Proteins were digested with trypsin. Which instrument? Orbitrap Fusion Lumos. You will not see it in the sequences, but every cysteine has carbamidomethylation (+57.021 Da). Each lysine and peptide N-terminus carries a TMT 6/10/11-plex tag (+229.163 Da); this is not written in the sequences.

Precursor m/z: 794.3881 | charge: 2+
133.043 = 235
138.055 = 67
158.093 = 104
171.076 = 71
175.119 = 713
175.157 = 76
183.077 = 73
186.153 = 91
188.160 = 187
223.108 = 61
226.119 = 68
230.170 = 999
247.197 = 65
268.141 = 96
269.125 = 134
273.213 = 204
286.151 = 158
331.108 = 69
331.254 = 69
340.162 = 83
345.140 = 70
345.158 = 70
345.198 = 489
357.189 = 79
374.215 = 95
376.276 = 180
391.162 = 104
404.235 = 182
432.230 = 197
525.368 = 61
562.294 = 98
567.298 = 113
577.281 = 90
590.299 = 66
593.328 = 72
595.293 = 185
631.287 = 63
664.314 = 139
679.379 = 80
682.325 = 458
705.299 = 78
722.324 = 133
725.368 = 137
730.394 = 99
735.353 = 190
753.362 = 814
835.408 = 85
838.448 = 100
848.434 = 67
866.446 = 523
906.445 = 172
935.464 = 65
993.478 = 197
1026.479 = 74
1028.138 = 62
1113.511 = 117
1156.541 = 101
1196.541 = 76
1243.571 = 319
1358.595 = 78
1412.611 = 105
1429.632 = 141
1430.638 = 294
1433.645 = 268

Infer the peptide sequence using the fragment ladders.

The neutral mass is 1586.762 Da for the 2+ precursor at m/z 794.3881.

Take water plus a proton (19.018) as the start and read the y series from the C-terminus:
y1 175.119: +156.101 = R
y3 374.215: +199.096 = possibly A + Q
y5 562.294: +188.079 = possibly G + M, or S + T
y6 722.324: +160.030 = C(+57.02)
y7 835.408: +113.084 = L/I
y8 906.445: +71.037 = A
y9 993.478: +87.033 = S
y10 1156.541: +163.063 = Y
y11 1243.571: +87.030 = S
From the final y ion to the full peptide (MH+): 344.20 = D with the terminal +229.16

Take a proton (1.007) as the start and read the b series from the N-terminus:
b1 345.198: +344.191 = D with the terminal +229.16
b2 432.230: +87.032 = S
b3 595.293: +163.063 = Y
b4 682.325: +87.032 = S
b5 753.362: +71.037 = A
b6 866.446: +113.084 = L/I
b7 1026.479: +160.033 = C(+57.02)
b8 1113.511: +87.032 = S

Across the two ladders, b 1113.511 to the complement of y 374.215: 101.05 = T

These steps get as far as DSYSALCST[199.096]R, leaving the gaps open. Each L may be isoleucine.

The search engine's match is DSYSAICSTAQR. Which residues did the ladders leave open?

199.096: AQ, 199.096 by calculation
Its calculated mass is 1586.756 Da, and the precursor gives 1586.762.

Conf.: secure
Peak identities: 230.170 = cleaved tag | 753.362 = b5 | 175.119 = y1 | 866.446 = b6 | 345.198 = b1 | 682.325 = b4 | 1243.571 = y11 | 133.043 = Imm-C(cam) | 432.230 = b2 | 993.478 = y9 | 735.353 = b5-H2O | 595.293 = b3 | 404.235 = a2 | 906.445 = y8 | 286.151 = y2-NH3 | 664.314 = b4-H2O | 725.368 = a5 | 722.324 = y6 | 1113.511 = b8 | 567.298 = a3 | 158.093 = y1-NH3 | 1156.541 = y10 | 838.448 = a6 | 562.294 = y5 | 374.215 = y3 | 577.281 = b3-H2O | 835.408 = y7 | 357.189 = y3-NH3 | 705.299 = y6-NH3 | 1196.541 = b9-H2O | 1026.479 = b7 | 345.158 = int(AIC) | 848.434 = b6-H2O